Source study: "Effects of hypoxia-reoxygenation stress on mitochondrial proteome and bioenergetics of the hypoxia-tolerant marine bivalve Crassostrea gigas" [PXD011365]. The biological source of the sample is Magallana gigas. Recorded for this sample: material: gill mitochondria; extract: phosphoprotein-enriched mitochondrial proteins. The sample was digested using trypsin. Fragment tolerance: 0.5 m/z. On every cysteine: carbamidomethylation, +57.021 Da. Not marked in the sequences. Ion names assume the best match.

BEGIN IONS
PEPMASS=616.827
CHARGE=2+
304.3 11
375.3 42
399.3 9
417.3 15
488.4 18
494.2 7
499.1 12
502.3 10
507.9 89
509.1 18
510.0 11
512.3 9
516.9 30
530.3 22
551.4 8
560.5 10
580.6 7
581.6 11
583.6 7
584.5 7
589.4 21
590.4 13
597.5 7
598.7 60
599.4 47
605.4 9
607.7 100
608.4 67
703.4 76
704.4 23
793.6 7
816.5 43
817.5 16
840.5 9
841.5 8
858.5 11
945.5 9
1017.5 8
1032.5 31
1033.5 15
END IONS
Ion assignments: parent-H2O^2+ (607.7); y6 (703.4); y7 (816.5); y3 (375.3); y9 (1032.5); y9^2+ (516.9); y6 M+1 (704.4); b5 (530.3); y5 (589.4); y4 (488.4); y7 M+1 (817.5); y9 M+1 (1033.5); b4 (417.3); b8 (858.5); y2 (304.3); y10^2+ (560.5); b4-H2O (399.3); y8 (945.5); b5-H2O (512.3); b8-H2O (840.5); y10-H2O^2+ (551.4)
Best hit: LSSEINTIAER - firm, 99%
PTMs: none; Share of listed intensity explained: 57%; Taxon: Magallana gigas